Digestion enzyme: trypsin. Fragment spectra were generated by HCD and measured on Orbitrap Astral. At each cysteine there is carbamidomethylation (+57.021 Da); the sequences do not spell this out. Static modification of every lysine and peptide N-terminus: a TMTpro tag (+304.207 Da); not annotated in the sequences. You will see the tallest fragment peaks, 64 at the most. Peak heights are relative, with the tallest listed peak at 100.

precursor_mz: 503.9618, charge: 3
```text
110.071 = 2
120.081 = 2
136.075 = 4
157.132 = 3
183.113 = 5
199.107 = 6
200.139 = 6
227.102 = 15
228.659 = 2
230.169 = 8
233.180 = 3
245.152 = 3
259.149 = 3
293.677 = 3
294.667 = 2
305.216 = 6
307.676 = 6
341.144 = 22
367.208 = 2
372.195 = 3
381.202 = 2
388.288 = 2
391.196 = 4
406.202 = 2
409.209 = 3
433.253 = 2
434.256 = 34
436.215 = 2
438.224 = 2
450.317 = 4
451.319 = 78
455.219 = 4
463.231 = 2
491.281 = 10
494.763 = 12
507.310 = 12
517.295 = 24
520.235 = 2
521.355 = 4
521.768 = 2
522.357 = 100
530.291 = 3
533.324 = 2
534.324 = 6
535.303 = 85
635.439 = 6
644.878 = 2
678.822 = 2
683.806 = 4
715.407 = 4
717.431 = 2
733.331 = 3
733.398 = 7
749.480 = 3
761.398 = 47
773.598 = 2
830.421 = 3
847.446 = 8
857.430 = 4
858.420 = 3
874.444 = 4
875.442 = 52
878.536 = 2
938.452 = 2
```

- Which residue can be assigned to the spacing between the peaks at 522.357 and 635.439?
  Taking the difference yields 113.082, in agreement with leucine or isoleucine (L/I), residue mass 113.084.

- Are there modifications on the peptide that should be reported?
  None.

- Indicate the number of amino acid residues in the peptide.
  Its length is 8 residues.

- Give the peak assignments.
  y1 at 451.319; y2 at 522.357; y3 at 635.439; y4 at 749.480; b1 at 434.256; b2 at 535.303; b4 at 761.398; b5 at 875.442; b2-H2O at 517.295; b5-H2O at 857.430; b5-NH3 at 858.420; a2 at 507.310; a4 at 733.398; a5 at 847.446; internal-TP at 199.107; internal-PE at 227.102; internal-PEN at 341.144; cleaved tag at 305.216

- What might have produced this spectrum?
  ETPENLAK
Confidence: near certain

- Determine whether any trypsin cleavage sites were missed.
  No site was missed.

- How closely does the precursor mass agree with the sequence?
  Theoretical m/z 503.9638; mass error -4.0 ppm.